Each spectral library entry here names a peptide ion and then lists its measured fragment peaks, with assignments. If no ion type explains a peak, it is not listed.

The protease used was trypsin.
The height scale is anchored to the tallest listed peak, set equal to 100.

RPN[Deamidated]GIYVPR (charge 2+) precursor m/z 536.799
136.076=80.0% <imm Y>
157.108=20.0% <y1-H2O>
158.092=10.8% <y1-NH3>
175.119=49.5% <y1>
237.135=8.7% <b2-NH3>
254.161=69.1% <b2>
255.144=47.1% <y2-NH3>
272.172=35.6% <y2>
334.176=10.6% <internal-GIY>
351.177=8.2% <b3-H2O>
352.160=14.4% <b3-NH3>
369.188=70.2% <b3>
371.241=7.6% <y3>
458.747=7.3% <y8 2+>
528.286=38.6% <parent-NH3 2+>
534.305=7.2% <y4>
702.357=15.9% <b6>
704.409=100.0% <y6>
773.430=16.1% <a7>
801.426=15.6% <b7>
802.416=13.1% <y7-NH3>
819.435=38.4% <y7>
916.490=21.8% <y8>
Confidence: almost certain, 99%